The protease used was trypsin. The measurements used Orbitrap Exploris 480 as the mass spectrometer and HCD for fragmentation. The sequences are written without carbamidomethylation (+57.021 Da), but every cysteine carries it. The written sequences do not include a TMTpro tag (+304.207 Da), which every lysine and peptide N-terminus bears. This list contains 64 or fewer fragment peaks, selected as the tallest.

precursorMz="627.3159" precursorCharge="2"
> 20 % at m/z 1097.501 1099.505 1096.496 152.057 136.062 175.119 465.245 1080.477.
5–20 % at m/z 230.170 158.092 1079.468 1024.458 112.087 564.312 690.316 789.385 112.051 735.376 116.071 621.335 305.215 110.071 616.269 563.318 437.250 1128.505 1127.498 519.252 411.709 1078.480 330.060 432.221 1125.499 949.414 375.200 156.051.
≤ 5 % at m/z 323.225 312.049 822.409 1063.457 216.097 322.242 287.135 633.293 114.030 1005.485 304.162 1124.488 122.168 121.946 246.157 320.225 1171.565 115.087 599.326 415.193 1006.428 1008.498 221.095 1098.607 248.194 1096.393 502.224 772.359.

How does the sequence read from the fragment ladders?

The precursor has m/z 627.3159 and charge 2+, which gives a neutral mass of 1252.617 Da.

Starting from water plus a proton (19.018), the y series reads from the C-terminus:
y1 175.119: +156.101 = R
y2 304.162: +129.043 = E
y3 432.221: +128.059 = Q
y4 519.252: +87.031 = S
y5 633.293: +114.041 = N
y6 690.316: +57.023 = G
y7 789.385: +99.069 = V
What is left from the last y ion to MH+: 464.24 = C(+57.02) with the terminal +304.21

For the b series, read from the N-terminus and start from a proton (1.007):
b1 465.245: +464.238 = C(+57.02) with the terminal +304.21
b2 564.312: +99.067 = V
b3 621.335: +57.023 = G
b4 735.376: +114.041 = N
b5 822.409: +87.033 = S
From the final b ion to the whole peptide (MH+ minus water): 413.20 = unidentified residues

Match: CVGNSQER, calculated mass 1252.615 Da.

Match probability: 0.99
Peak identities:
112.087: imm. R-NH3
158.092: y1-NH3+
175.119: y1+
287.135: y2-NH3+
304.162: y2+
305.215: whole tag
415.193: y3-NH3+
432.221: y3+
437.250: a1+
465.245: b1+
502.224: y4-NH3+
519.252: y4+
564.312: b2+
616.269: y5-NH3+
621.335: b3+
633.293: y5+
690.316: y6+
735.376: b4+
772.359: y7-NH3+
789.385: y7+
822.409: b5+